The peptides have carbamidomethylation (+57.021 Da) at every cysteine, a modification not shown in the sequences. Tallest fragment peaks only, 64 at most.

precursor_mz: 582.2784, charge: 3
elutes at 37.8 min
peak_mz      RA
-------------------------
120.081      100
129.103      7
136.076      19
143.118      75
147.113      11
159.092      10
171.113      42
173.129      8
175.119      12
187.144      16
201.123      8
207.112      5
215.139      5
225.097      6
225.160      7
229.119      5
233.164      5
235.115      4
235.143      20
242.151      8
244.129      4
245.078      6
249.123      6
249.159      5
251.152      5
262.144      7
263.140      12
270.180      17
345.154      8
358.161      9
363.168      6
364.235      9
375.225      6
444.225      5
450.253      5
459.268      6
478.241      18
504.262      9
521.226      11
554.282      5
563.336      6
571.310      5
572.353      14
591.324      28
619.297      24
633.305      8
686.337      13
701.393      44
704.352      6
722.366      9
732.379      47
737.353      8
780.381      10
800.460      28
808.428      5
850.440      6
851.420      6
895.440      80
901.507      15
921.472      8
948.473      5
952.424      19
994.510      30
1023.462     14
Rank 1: HSGPVIMAGDFNAWSR
Certainty: confident
Elemental formula: C77H113N23O22S
Calculated mass: 1743.8151 Da
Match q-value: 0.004
Protein: UPF0294 protein YafD (yafD, P0A8U4)
Location: 181-196
Taxon: Escherichia coli
Specificity: one end was not made by the enzyme
Residues the ladder does not order: H1-S2, G3-V5, G9-D10, N12-S15
What each peak is: 175.119 -> y1; 633.305 -> y5; 780.381 -> y6; 952.424 -> y8; 1023.462 -> y9; 225.097 -> b2; 478.241 -> b5; 591.324 -> b6; 722.366 -> b7; 704.352 -> b7-18; 345.154 -> internal AWS; 120.081 -> imm F; 159.092 -> imm W

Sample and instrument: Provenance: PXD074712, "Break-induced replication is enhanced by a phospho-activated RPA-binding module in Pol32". The study covers Escherichia coli and Saccharomyces cerevisiae. The sample: material: recombinant Trx-Pol32 RBM (aa 248-264) fusion protein expressed in E. coli; treatment: in vitro kinase reaction with TAP-tagged Cka2. Proteins were digested with trypsin. The measurements used Orbitrap Exploris 480 as the mass spectrometer and HCD for fragmentation.